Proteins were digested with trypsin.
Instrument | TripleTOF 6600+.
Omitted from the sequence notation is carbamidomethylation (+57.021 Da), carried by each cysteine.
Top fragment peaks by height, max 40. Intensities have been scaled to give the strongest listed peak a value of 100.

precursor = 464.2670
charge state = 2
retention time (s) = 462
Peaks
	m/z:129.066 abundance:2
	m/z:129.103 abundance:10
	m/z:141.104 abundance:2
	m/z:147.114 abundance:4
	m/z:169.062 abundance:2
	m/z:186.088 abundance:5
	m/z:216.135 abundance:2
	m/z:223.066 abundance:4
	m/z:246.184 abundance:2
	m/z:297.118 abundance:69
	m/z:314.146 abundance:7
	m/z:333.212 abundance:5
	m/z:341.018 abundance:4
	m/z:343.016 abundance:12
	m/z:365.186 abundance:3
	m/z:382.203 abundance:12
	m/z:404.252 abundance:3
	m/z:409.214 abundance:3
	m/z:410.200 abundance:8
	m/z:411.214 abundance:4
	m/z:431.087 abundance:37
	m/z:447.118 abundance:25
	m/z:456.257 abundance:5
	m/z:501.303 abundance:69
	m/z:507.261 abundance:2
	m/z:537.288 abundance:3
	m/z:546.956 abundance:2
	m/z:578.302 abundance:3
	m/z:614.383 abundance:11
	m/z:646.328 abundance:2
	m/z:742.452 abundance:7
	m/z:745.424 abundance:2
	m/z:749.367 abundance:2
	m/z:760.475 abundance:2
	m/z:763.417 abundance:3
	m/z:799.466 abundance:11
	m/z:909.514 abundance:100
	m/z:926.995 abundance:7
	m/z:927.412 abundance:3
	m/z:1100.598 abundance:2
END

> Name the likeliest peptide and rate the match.
- QGQLPASVK: confident, 99%

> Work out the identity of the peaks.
[(147.11, "y1"), (246.18, "y2"), (333.21, "y3"), (404.25, "y4"), (501.30, "y5"), (614.38, "y6"), (742.45, "y7"), (799.47, "y8"), (186.09, "b2"), (314.15, "b3"), (129.10, "y1-H2O"), (169.06, "b2-NH3"), (297.12, "b3-NH3"), (409.21, "b4-H2O"), (410.20, "b4-NH3"), (507.26, "b5-NH3"), (578.30, "b6-NH3"), (763.42, "b8-H2O")]